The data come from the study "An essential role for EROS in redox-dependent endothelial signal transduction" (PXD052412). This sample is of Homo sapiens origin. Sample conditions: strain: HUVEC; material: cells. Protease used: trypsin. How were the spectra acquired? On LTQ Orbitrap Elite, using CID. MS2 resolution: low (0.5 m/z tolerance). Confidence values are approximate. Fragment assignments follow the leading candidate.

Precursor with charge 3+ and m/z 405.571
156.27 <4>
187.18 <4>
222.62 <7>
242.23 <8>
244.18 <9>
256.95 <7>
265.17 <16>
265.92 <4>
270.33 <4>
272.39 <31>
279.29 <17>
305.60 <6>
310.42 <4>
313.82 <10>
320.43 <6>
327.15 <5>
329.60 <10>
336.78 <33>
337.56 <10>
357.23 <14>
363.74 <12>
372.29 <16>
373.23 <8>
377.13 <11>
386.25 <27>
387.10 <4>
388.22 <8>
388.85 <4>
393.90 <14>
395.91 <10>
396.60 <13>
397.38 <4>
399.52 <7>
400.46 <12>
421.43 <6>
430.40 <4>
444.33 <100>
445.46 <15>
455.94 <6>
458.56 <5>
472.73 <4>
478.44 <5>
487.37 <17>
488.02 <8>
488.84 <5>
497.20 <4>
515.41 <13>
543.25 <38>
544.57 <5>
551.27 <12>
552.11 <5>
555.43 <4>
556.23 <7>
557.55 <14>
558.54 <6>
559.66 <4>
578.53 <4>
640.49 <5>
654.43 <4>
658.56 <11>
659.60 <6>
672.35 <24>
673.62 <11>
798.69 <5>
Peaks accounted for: 244.18 b2, 279.29 y5++ or b5++, 357.23 b3, 386.25 b7++, 444.33 y4, 445.46 y4 iso1, 551.27 y10++, 557.55 y5, 558.54 y5 iso1, 658.56 y6 or b6
Candidate peptides:
1. NELAETLALLK [0.98]
Modified residues: none
Elemental formula: C54H95N13O18
Matched intensity: 31%
Backbone bonds with an ion: 5 of 10
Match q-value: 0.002
Protein: Remodeling and spacing factor 1 (RSF1, Q96T23)
Species: Homo sapiens